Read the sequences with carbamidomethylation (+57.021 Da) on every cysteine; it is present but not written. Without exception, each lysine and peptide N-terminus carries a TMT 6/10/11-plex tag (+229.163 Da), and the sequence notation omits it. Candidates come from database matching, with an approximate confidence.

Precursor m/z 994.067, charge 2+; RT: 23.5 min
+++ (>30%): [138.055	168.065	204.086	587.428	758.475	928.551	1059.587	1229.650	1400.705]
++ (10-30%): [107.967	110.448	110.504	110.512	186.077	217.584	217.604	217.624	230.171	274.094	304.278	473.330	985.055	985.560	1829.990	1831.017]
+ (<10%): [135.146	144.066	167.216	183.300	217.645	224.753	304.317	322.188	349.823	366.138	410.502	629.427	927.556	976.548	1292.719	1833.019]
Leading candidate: KPEDWDERPK
Probability correct: 99%
Modified residues: only the fixed ones; Elemental formula: C81[13C]12H146N19[15N]3O25; Explained intensity: 50%; Cleavages seen: 5 of 9; Order not fixed by the main ion series: P2-D4, W5-D6, P9-K10
Peaks accounted for:
230.17  intact tag
473.33  y2
587.43  b1
629.43  y3
758.48  y4
928.55  b4
985.06  prec-H2O 2+
985.56  prec-NH3 2+
1059.59  y6
1229.65  b6
1400.71  y9

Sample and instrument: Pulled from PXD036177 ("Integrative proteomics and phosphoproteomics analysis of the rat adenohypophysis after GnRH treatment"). Source species: Rattus norvegicus. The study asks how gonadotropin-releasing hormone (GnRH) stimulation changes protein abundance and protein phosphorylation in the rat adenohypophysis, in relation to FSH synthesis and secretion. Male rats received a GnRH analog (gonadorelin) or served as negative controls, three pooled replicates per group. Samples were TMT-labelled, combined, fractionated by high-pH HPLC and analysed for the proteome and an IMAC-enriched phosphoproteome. The sample: material: adenohypophysis; multiplexed conditions: negative control and GnRH (gonadorelin) treated. Peptides were generated by digestion with trypsin. Fragmentation: HCD; instrument: Q Exactive HF.